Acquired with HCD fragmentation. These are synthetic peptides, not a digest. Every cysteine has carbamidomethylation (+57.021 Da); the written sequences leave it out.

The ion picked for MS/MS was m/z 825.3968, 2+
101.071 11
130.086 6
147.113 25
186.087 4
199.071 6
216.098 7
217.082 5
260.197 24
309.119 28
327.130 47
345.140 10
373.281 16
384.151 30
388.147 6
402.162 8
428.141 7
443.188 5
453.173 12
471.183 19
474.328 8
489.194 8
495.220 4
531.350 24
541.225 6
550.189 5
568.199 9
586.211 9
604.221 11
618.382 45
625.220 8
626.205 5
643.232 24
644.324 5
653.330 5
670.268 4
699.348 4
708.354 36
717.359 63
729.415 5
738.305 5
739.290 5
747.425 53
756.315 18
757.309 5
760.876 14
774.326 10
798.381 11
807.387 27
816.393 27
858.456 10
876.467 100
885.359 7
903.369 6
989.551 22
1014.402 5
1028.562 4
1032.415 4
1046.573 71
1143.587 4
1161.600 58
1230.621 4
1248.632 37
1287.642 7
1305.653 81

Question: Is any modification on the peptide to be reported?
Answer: No, nothing to report.

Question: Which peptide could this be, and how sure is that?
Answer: ESQGSDGLEESGTLLK [very high]

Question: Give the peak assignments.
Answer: 101.071 imm Q; 130.086 y(1)-NH3+; 147.113 y(1)+; 186.087 internal-QG; 199.071 b(2)-H2O+; 216.098 internal-SQ; 217.082 b(2)+; 260.197 y(2)+; 327.130 b(3)-H2O+; 345.140 b(3)+; 373.281 y(3)+; 384.151 b(4)-H2O+; 388.147 internal-QGSD; 402.162 b(4)+; 471.183 b(5)-H2O+; 474.328 y(4)+; 489.194 b(5)+; 531.350 y(5)+; 586.211 b(6)-H2O+; 604.221 b(6)+; 618.382 y(6)+; 643.232 b(7)-H2O+; 644.324 y(13)-H2O++; 653.330 y(13)++; 708.354 y(14)-H2O++; 717.359 y(14)++; 729.415 y(7)-H2O+; 747.425 y(7)+; 756.315 b(8)-H2O+; 760.876 y(15)++; 774.326 b(8)+; 816.393 p-H2O++; 858.456 y(8)-H2O+; 876.467 y(8)+; 885.359 b(9)-H2O+; 903.369 b(9)+; 989.551 y(9)+; 1014.402 b(10)-H2O+; 1028.562 y(10)-H2O+; 1032.415 b(10)+; 1046.573 y(10)+; 1143.587 y(11)-H2O+; 1161.600 y(11)+; 1230.621 y(12)-H2O+; 1248.632 y(12)+; 1287.642 y(13)-H2O+; 1305.653 y(13)+

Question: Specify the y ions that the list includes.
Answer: y1, y2, y3, y4, y5, y6, y7, y8, y9, y10, y11, y12, y13, y14 and y15.